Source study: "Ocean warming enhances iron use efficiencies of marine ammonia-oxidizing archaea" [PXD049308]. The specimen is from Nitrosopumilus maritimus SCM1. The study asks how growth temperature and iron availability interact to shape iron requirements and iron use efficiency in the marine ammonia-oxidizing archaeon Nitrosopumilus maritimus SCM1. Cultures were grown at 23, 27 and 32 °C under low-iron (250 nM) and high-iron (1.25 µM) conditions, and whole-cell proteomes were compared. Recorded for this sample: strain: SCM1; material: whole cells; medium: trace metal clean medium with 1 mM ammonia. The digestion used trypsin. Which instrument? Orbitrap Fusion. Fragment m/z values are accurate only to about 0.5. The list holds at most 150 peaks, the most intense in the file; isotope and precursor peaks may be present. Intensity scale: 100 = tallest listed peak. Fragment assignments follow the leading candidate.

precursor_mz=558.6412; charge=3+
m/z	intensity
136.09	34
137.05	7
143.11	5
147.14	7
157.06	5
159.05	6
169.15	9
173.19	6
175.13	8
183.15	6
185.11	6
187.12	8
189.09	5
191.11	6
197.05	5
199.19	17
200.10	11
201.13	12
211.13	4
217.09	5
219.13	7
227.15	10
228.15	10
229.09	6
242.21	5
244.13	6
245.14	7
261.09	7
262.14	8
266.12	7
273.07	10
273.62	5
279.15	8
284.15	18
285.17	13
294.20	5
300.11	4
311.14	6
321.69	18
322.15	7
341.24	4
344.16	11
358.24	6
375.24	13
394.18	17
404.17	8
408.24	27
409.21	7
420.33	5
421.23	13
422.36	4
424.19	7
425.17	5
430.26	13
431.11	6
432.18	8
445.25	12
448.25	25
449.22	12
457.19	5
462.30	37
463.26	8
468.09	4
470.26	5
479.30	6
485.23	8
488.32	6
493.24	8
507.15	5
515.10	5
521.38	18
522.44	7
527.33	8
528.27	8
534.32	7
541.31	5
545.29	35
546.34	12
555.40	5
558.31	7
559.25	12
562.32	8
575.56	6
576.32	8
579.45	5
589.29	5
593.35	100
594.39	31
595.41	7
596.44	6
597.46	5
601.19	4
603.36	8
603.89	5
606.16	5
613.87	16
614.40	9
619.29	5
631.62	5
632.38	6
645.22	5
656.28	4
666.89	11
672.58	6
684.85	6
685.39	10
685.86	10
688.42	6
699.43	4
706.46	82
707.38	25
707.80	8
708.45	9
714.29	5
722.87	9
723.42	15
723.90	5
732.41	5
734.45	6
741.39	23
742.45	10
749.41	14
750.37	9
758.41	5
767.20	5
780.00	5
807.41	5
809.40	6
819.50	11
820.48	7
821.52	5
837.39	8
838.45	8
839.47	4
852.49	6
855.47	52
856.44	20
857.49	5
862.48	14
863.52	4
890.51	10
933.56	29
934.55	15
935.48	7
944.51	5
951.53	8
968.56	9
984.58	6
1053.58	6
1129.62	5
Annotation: y5 (593.35), y6 (706.46), b8 (855.47), y4 (462.30), b5 (545.29), immonium Y (136.09), y5 isotope (594.39), y8 (933.56), y6 isotope (707.38), b4 (448.25), b7 (741.39), b8 isotope (856.44), y11++ (613.87), b7-H2O (723.42), y8 isotope (934.55), y3 (375.24), b4-H2O (430.26), y4-NH3 (445.25), b5 isotope (546.34), y7 (819.50), b7 isotope (742.45), b9 (968.56), y5-NH3 (576.32), y2 (262.14), b5-H2O (527.33), y1 (175.13), y4 isotope (463.26), y7 isotope (820.48), y2-H2O (244.13), y6-H2O (688.42), y10 (1129.62)
Proposed sequence: QGVYPPVNILMSLSR
Chance of being right: 99%
Also possible: none found
Elemental formula: C75H124N20O21S
Calculated monoisotopic mass: 1672.8971 Da
Precursor error: +2.8 ppm
Bonds covered: 10 of 14
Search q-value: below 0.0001
Source protein: A-type ATP synthase subunit B (atpB, A9A2Q9)
Measured neutral mass: 1672.902 Da